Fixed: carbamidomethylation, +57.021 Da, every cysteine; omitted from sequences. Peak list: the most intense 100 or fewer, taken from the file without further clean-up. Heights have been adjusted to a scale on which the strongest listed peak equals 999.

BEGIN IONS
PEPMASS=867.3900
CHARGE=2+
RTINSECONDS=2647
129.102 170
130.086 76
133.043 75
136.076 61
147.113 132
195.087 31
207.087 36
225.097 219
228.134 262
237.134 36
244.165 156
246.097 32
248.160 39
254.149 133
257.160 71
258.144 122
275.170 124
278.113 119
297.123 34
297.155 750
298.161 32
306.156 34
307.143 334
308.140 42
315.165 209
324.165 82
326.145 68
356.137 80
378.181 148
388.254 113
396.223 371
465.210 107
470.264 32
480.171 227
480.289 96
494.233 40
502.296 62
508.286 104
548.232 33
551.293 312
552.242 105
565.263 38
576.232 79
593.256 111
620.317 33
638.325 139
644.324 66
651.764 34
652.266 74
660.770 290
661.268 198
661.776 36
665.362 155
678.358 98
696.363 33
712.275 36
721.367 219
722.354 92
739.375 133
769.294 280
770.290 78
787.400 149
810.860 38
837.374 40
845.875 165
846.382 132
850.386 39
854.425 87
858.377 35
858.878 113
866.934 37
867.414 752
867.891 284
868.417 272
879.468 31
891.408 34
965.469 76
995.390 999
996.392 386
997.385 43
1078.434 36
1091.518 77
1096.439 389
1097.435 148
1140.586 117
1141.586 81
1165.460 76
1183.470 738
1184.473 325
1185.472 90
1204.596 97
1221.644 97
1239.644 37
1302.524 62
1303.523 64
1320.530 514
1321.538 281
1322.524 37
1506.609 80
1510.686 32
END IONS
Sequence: (+43.01)-AISVHSTPEGCSSACK
Confidence: 0.90
Modifications: carbamylation on the N-terminus
Explained intensity: 63%
Backbone bonds with an ion: 13 of 15
Protein: Insulin-like growth factor 2 mRNA-binding protein 1 (IGF2BP1, Q9NZI8)
Residues: 243-258
Species: Homo sapiens
Order taken from the database: A1-I2, P8-E9
Explained peaks: {"995.390": "y9", "297.155": "b3-H2O", "1183.470": "y11", "1320.530": "y12", "1096.439": "y10", "996.392": "y9 isotope", "396.223": "b4-H2O", "307.143": "y2", "1184.473": "y11 isotope", "551.293": "b5", "660.770": "y12 2+", "1321.538": "y12 isotope", "769.294": "y7", "228.134": "b2", "721.367": "b7-H2O", "225.097": "int. HS", "315.165": "b3", "661.268": "y12 2+ isotope", "129.102": "y1-H2O", "1097.435": "y10 isotope", "378.181": "y3", "638.325": "b6", "739.375": "b7", "147.113": "y1", "465.210": "y4", "552.242": "y5", "1185.472": "y11 2nd isotope", "324.165": "int. SVH", "130.086": "y1-NH3", "1165.460": "y11-H2O", "965.469": "b9", "133.043": "Imm-C(cam)", "326.145": "int. HST", "1303.523": "y12-H2O isotope", "1302.524": "y12-H2O", "712.275": "y6", "237.134": "int. VH", "1078.434": "y10-H2O", "207.087": "int. HS-H2O", "858.377": "precursor-H2O 2+", "306.156": "int. SVH-H2O", "651.764": "y12-H2O 2+", "620.317": "b6-H2O", "298.161": "b3-H2O isotope"}

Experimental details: Organism of origin: Homo sapiens. Experimental condition: material: cultured cells; fraction: HILIC fraction 14. Peptides were generated by digestion with trypsin. Fragmentation | HCD.